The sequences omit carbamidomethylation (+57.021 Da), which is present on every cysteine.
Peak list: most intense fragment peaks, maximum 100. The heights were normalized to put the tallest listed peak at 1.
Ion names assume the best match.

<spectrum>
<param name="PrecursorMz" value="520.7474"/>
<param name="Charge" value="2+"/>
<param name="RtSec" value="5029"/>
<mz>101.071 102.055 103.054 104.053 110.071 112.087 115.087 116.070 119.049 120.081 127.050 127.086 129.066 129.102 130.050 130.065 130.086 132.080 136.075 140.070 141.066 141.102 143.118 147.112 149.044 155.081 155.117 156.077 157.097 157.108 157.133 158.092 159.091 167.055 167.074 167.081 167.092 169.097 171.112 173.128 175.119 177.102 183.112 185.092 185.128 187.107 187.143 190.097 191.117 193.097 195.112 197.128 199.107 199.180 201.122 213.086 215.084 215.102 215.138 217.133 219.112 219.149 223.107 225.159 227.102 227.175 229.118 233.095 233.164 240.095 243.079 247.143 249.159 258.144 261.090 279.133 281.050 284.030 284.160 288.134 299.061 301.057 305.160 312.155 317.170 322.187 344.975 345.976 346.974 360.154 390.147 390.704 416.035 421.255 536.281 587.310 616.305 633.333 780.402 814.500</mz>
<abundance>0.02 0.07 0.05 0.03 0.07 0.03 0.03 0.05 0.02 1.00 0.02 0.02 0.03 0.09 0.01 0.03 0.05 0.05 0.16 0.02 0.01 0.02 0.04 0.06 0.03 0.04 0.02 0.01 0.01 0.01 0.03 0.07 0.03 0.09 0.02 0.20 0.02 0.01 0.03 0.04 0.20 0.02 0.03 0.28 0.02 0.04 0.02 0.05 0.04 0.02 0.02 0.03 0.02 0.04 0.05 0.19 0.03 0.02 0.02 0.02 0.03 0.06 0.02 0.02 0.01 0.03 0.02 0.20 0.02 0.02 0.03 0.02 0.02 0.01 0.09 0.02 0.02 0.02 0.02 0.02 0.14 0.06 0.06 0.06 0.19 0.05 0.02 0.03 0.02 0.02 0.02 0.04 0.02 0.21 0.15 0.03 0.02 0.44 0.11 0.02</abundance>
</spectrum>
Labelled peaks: y1 = 175.119, y2 = 322.187, y3 = 421.255, y4 = 536.281, y5 = 633.333, y5^2+ = 317.170, y6 = 780.402, y6^2+ = 390.704, b2 = 261.090, y1-H2O = 157.108, y1-NH3 = 158.092, y2-NH3 = 305.160, y5-NH3 = 616.305, b2-H2O = 243.079, b3-H2O = 390.147, a1 = 102.055, a2 = 233.095, internal PD-CO = 185.092, internal DV-CO = 187.107, internal PD = 213.086, internal DV = 215.102, internal VF-CO = 219.149, internal VF = 247.143, internal PDV = 312.155, internal FPD = 360.154, Imm-M = 104.053, Imm-R-NH3 = 112.087, Imm-F = 120.081
Call: EMFPDVFR (secure, 99%)
PTMs: none
Chemical formula: C48H69N11O13S
Mass error: +0.5 ppm
Intensity explained: 60%
Bonds covered: 6 of 7
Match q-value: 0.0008
Source protein: Mitochondrial import receptor subunit TOM22 homolog (Bma-tomm-22, A0A0J9Y6D9)
Position in protein: 32-39
Organism: Brugia malayi
Measured neutral mass: 1039.480 Da
Stretches of unproven order: E1-M2

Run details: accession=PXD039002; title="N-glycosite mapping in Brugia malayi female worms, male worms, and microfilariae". Sample source (organism): Brugia malayi. Proteins were proteolysed with trypsin. Spectra were recorded on Q Exactive using HCD fragmentation.